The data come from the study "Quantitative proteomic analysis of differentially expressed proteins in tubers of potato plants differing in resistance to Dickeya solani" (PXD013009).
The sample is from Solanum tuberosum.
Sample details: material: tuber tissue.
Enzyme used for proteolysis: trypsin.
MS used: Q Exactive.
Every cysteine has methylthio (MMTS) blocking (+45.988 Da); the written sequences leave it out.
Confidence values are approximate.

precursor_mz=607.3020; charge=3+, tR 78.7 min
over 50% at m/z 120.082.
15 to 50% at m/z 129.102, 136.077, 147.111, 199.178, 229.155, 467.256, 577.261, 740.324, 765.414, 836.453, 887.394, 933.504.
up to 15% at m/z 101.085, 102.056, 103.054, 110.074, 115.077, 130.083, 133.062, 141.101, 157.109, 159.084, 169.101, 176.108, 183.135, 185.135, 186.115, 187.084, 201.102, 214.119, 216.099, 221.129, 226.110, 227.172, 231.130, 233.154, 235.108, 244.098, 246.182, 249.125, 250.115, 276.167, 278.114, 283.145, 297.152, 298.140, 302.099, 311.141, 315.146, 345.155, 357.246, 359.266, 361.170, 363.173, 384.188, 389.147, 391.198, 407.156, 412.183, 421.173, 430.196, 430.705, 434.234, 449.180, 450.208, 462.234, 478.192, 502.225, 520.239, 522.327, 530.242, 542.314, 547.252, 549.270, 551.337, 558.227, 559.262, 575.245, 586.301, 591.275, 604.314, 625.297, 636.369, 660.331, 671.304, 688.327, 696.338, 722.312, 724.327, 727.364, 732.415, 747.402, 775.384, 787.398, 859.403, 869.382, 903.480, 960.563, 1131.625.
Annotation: y(1) (147.111), y(2) (246.182), y(3) (359.266), y(4) (522.327), y(5) (636.369), y(6) (765.414), y(7) (836.453), y(8) (933.504), y(8)++ (467.256), b(2) (311.141), b(5) (625.297), b(6) (740.324), b(7) (887.394), y(1)-H2O (129.102), y(2)-NH3 (229.155), y(6)-H2O (747.402), b(6)-H2O (722.312), b(7)-H2O (869.382), a(2) (283.145), a(7) (859.403), int. NY (278.114), int. PAE (298.140), int. GED (302.099), int. ENY-H2O (389.147), int. NYI (391.198), int. ENY (407.156), int. PAEN (412.183), int. KGED (430.196), int. FKGE (462.234), int. AENY (478.192), int. ENYI (520.239), int. PAENY (575.245), int. PAENYI (688.327), imm(E) (102.056), imm(F) (120.082), imm(Y) (136.077)
Match: YFKGEDFPAENYIVK
Chance of being right: 0.99
PTMs: none
Error: +0.7 ppm
Intensity explained: 61%
Bonds covered: 11 of 14
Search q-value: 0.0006
Observed mass: 1818.884 Da
Stretches of unproven order: Y1-F2, K3-E5